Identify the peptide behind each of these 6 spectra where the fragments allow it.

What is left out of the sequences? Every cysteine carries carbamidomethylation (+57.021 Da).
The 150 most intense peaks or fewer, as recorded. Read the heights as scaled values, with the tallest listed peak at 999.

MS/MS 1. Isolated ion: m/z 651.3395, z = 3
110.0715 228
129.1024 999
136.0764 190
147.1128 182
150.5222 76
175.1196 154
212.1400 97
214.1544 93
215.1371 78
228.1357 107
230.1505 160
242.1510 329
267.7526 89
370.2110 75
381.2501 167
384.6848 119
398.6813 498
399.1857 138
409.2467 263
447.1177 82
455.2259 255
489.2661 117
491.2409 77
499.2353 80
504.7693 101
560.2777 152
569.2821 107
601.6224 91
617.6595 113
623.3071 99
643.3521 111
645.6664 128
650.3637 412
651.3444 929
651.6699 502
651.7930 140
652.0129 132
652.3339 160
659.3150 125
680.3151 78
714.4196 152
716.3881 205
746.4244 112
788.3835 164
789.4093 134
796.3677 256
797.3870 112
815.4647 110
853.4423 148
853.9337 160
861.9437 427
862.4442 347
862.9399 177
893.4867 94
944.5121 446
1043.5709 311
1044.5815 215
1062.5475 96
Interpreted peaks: y1 +K (147.1128), y4 +N[+0.9840]NI (489.2661), y6 +NL (716.3881), y7 +V (815.4647), y8 +E (944.5121), y9 +V (1043.5709), y15++ (861.9437), y16+++ +K (617.6595), b2 +TK (230.1505), b7 (796.3677), b7++ (398.6813), b8++ +L (455.2259), b9++ +V (504.7693), b10++ +E (569.2821), y1-H2O (129.1024), y15-NH3++ (853.4423), b2-H2O (212.1400), b10-H2O++ (560.2777), p-NH3+++ (645.6664), p+++ (651.3444), int. NL (228.1357), imm(H) (110.0715), b7++ isotope (399.1857), y15++ isotope (862.4442), y15++ 2nd isotope (862.9399), y9 isotope (1044.5815)
Proposed sequence: TKENDAHLVEVNLN[+0.9840]NIK
Reliability: 45%
Not ruled out: TKENDAHLVEVNLNN[+0.9840]IK (45%); TKENDAHLVEVN[+0.9840]LNNIK (5%)
Protein match: Tropomodulin-3 (TMOD3, Q9NYL9); Observed mass: 1950.997 Da

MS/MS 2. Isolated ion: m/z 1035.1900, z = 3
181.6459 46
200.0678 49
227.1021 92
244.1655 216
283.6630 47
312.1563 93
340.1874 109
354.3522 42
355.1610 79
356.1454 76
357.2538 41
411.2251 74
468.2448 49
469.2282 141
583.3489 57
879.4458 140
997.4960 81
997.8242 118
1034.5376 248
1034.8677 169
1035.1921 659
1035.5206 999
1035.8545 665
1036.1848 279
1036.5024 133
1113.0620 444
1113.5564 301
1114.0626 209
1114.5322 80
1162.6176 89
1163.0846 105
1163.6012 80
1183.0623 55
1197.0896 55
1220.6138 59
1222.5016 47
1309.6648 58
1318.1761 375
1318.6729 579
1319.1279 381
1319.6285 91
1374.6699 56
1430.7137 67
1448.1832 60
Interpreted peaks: y2 +PK (244.1655), y3 +L (357.2538), y5 +PE (583.3489), y20++ (1113.0620), y21++ +V (1162.6176), y24++ +PVD (1318.1761), y27+++ +PEQ[+0.9840] (997.4960), b3 +LPE (340.1874), b4 +Q[+0.9840] (469.2282), b8 (879.4458), b26++ (1430.7137), y5-NH3++ (283.6630), y24-NH3++ (1309.6648), p+++ (1035.1921), int. PE (227.1021), int. PVD (312.1563), int. PQE (355.1610), int. PEQ[+0.9840] (356.1454), int. PVDV (411.2251), int. PQEL (468.2448), y27+++ isotope (997.8242), p+++ isotope (1035.5206), p+++ 2nd isotope (1035.8545), p+++ 3rd isotope (1036.1848), y20++ isotope (1113.5564), y20++ 2nd isotope (1114.0626), y24++ isotope (1318.6729)
Proposed sequence: LPEQ[+0.9840]PVDVPSEIADSSMTRPQELPELPK
Reliability: 45%
Not ruled out: LPEQPVDVPSEIADSSMTRPQELPELPK via the M+1 peak (10%)
Observed mass: 3102.548 Da

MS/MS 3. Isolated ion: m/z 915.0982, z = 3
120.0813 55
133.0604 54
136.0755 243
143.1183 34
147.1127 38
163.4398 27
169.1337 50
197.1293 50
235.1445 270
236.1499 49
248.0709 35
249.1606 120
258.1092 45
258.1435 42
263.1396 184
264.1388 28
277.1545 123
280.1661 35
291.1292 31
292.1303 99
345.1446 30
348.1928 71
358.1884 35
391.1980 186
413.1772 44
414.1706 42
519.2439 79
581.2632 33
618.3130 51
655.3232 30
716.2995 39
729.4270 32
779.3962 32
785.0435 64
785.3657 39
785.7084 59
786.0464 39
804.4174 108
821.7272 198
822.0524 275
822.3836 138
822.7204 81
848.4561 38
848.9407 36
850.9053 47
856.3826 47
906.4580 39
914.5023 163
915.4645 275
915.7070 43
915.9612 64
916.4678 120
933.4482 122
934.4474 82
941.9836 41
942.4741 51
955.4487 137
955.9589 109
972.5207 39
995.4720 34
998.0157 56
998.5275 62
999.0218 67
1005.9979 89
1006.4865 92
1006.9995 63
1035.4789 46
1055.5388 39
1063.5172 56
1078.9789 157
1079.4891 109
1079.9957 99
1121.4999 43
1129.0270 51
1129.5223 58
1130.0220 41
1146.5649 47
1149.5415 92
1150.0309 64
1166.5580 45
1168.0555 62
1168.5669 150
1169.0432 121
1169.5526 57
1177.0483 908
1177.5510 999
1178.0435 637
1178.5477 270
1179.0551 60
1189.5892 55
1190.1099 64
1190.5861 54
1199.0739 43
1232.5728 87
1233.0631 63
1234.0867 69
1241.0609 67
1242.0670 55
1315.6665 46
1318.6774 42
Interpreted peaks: y1 +K (147.1127), y4 +NEE (519.2439), y5 +V (618.3130), y7 +SV (804.4174), y8 +E (933.4482), y10 +NV (1146.5649), y17++ (955.4487), y18++ +C (1035.4789), y19++ +S (1078.9789), y21++ +PV (1177.0483), y22++ +Q (1241.0609), b2 +VY (263.1396), b3 +Q (391.1980), y2-H2O (258.1435), y21-H2O++ (1168.0555), y22-NH3++ (1232.5728), a2 (235.1445), int. PV-CO (169.1337), int. PV (197.1293), int. SC (248.0709), int. YQ (292.1303), imm(Y) (136.0755), a2 isotope (236.1499), y8 isotope (934.4474), y17++ isotope (955.9589), y19++ isotope (1079.4891), y19++ 2nd isotope (1079.9957), y21-H2O++ isotope (1168.5669), y21++ isotope (1177.5510), y21++ 2nd isotope (1178.0435), y21++ 3rd isotope (1178.5477)
Proposed sequence: VYQPVSCPLSDLSENVESVVNEEK and a sodium ion in place of a proton (+21.982 Da), position not fixed by the fragments
Reliability: 40%
Not ruled out: nothing close
Observed mass: 2742.273 Da

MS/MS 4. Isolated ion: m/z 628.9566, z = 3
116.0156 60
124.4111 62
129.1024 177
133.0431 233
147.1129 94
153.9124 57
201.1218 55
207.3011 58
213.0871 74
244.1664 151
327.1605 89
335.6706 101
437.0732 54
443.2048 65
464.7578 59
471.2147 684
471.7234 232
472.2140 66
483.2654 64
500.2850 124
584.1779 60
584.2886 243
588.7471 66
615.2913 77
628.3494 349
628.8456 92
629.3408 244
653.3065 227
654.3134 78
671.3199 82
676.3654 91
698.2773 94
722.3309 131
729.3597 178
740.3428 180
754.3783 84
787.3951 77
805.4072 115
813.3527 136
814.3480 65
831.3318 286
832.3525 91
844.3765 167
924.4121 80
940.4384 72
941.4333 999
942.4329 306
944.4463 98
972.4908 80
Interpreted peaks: y1 +K (147.1129), y2 +P (244.1664), y4 +QQ (500.2850), y6 +NN[+0.9840] (729.3597), y7 +D (844.3765), y8 +P (941.4333), y8++ (471.2147), b6 (584.2886), b7 +S (671.3199), b9 +CI (944.4463), y1-H2O (129.1024), y8-NH3 (924.4121), b7-H2O (653.3065), a1 (133.0431), int. LS (201.1218), int. PD (213.0871), int. PDNN[+0.9840]QQ (698.2773), b7-H2O isotope (654.3134), y8 isotope (942.4329)
Proposed sequence: CPGGVLSCIPDNN[+0.9840]QQPK
Reliability: 80%
Not ruled out: CPGGVLSCIPDN[+0.9840]NQQPK (20%)
Protein match: A-kinase anchor protein 17A (AKAP17A, Q02040); Observed mass: 1883.848 Da

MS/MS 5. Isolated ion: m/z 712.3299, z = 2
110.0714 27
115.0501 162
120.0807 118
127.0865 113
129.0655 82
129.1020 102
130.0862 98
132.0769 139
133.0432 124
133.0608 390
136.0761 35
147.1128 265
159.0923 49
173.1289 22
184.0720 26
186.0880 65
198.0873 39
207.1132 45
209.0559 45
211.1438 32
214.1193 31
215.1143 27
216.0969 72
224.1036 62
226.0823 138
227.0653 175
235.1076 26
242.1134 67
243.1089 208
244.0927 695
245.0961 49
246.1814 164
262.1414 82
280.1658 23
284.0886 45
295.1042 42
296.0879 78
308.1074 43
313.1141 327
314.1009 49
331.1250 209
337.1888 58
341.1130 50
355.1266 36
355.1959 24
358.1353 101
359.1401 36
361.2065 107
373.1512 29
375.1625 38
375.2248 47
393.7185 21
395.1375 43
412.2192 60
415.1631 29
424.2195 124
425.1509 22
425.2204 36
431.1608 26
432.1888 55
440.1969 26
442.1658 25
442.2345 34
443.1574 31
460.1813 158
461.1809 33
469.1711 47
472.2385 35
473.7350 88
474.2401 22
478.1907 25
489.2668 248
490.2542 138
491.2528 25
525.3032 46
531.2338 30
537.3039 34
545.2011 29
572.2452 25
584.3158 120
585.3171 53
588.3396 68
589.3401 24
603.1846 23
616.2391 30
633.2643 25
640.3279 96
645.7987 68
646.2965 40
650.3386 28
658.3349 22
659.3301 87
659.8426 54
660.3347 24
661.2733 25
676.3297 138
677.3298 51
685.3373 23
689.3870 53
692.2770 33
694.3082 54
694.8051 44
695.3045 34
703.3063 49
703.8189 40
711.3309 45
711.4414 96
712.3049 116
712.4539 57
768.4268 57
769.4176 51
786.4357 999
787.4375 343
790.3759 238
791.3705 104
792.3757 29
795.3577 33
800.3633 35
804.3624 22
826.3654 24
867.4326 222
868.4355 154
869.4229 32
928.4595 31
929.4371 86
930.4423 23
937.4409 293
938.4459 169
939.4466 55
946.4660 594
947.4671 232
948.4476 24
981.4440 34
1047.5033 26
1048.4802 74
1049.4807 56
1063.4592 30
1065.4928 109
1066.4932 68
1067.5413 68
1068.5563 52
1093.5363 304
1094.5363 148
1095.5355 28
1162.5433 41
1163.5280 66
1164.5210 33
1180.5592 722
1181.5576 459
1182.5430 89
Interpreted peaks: y1 +K (147.1128), y2 +D (262.1414), y3 +L (375.2248), y4 +N (489.2668), y5 +V (588.3396), y6 +T (689.3870), y7 +P (786.4357), y7++ (393.7185), y8 +C (946.4660), y8++ (473.7350), y9 +F (1093.5363), y10 +S (1180.5592), b2 +N[+0.9840]Q (244.0927), b3 +S (331.1250), b4 +F (478.1907), y1-H2O (129.1020), y1-NH3 (130.0862), y4-NH3 (472.2385), y7-H2O (768.4268), y8-H2O (928.4595), y8-NH3 (929.4371), b2-H2O (226.0823), b2-NH3 (227.0653), b3-H2O (313.1141), b3-NH3 (314.1009), b4-H2O (460.1813), a2 (216.0969), p-NH3++ (703.8189), int. SF-CO (207.1132), int. VN (214.1193), int. SF (235.1076), int. FC (308.1074), int. CPT (359.1401), int. SFC (395.1375), int. PTVN (412.2192), int. PTVNL (525.3032), int. PTVNLD (640.3279), imm(F) (120.0807), imm(C(cam)) (133.0432), b2 isotope (245.0961), b4-H2O isotope (461.1809), y8++ isotope (474.2401), y5 isotope (589.3401), y7 isotope (787.4375), y8-NH3 isotope (930.4423), y8 isotope (947.4671), y9 isotope (1094.5363), y9 2nd isotope (1095.5355), y10 isotope (1181.5576)
Proposed sequence: N[+0.9840]QSFCPTVNLDK
Reliability: 95%
Not ruled out: nothing close
Chemical formula: C60H94N16O22S; Precursor mass error: +0.2 ppm; Protein match: Large ribosomal subunit protein uL15 (RPL27A, P46776); Observed mass: 1422.645 Da

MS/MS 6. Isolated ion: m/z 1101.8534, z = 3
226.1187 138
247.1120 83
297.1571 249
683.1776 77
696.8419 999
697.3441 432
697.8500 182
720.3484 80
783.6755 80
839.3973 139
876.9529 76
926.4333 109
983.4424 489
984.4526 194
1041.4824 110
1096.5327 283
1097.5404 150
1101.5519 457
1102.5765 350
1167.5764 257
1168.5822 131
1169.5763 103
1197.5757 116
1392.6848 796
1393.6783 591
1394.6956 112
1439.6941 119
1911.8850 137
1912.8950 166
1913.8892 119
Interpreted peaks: y8 (839.3973), y10 +GS (983.4424), y11 +L (1096.5327), y12 +A (1167.5764), y14 +PQ (1392.6848), y14++ (696.8419), b2 +VM[+15.9949] (247.1120), b8 (926.4333), b9 +N[+0.9840] (1041.4824), b11 +GV (1197.5757), b13 +LE (1439.6941), b13++ (720.3484), b18 (1911.8850), int. QP (226.1187), int. PQA (297.1571), y14++ isotope (697.3441), y14++ 2nd isotope (697.8500), y10 isotope (984.4526), y11 isotope (1097.5404), y12 isotope (1168.5822), y12 2nd isotope (1169.5763), y14 isotope (1393.6783), b18 isotope (1912.8950), b18 2nd isotope (1913.8892)
Proposed sequence: VM[+15.9949]SNLVEHN[+0.9840]GVLESEAGQPQALGSSGTCSSLK
Reliability: 70%
Not ruled out: VM[+15.9949]SN[+0.9840]LVEHNGVLESEAGQPQALGSSGTCSSLK (10%)
Protein match: Ribosomal RNA processing protein 1 homolog B (RRP1B, Q14684); Observed mass: 3302.538 Da

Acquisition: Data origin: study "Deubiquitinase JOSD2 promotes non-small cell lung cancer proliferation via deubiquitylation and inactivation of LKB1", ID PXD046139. The biological source of the sample is Homo sapiens. Experimental condition: material: cell lysate affinity pull-down. The proteins had been digested by trypsin. Acquisition: HCD on Q Exactive Plus.